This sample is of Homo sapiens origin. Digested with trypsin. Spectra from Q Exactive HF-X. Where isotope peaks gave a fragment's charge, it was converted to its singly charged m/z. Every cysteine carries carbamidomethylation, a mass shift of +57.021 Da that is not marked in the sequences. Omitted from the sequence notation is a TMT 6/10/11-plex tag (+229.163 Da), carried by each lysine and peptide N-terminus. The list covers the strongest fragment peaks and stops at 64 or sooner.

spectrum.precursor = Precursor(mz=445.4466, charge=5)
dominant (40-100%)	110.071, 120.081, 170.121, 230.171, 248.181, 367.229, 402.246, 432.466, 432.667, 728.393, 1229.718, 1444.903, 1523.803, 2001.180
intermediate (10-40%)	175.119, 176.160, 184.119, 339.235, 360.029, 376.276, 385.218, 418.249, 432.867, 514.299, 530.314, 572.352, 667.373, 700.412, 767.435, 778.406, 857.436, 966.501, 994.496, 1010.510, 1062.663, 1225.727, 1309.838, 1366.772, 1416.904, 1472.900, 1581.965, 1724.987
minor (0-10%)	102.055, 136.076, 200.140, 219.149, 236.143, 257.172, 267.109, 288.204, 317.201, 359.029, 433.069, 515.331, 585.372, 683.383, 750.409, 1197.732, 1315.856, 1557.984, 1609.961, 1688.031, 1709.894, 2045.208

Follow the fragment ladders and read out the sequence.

The precursor ion at m/z 445.4466 carries charge 5+, so its neutral mass is 2222.197 Da.

y ladder from the C-terminus, baseline water + proton = 19.018:
y1 175.119: +156.101 = R
y2 288.204: +113.085 = L/I
y3 402.246: +114.042 = N
y4 515.331: +113.085 = L/I
y5 572.352: +57.021 = G
y6 700.412: +128.060 = Q
y ion 1229.718: +529.306 = a gap, not read here
y ion 1366.772: +137.054 = H
Delta (MH+ - last y): 856.43 = a gap, not read here

Beginning at a proton (1.007), read the b ions from the N-terminus:
b1 367.229: +366.222 = H with the terminal +229.16
b2 514.299: +147.070 = F
b4 728.393: +214.094 = a gap that fits D + V (order open)
b5 857.436: +129.043 = E
b6 994.496: +137.060 = H
b ion 1523.803: +529.307 = a gap, not read here

These singly charged ions give only part of the sequence: HF(214.094 Da)EH(529.307 Da)QGLNLR. Read L as L or I.

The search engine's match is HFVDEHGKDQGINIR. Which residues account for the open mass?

Gap 214.094 -> VD (214.095)
Gap 529.307 -> GK[TMT6plex]D (529.306)
Total: 2222.196 Da calculated, 2222.197 Da from the precursor.

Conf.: confident
Annotation:
- 230.171: whole tag
- 110.071: immonium H
- 367.229: b1
- 120.081: immonium F
- 1523.803: b9
- 1229.718: y9
- 728.393: b4
- 402.246: y3
- 175.119: y1
- 514.299: b2
- 1366.772: y10
- 966.501: a6
- 572.352: y5
- 857.436: b5
- 667.373: int. HGKD
- 530.314: int. GKD
- 184.119: b1++
- 700.412: y6
- 339.235: a1
- 994.496: b6
- 385.218: y3-NH3
- 683.383: y6-NH3
- 288.204: y2
- 585.372: a3
- 102.055: immonium E
- 267.109: int. EH
- 515.331: y4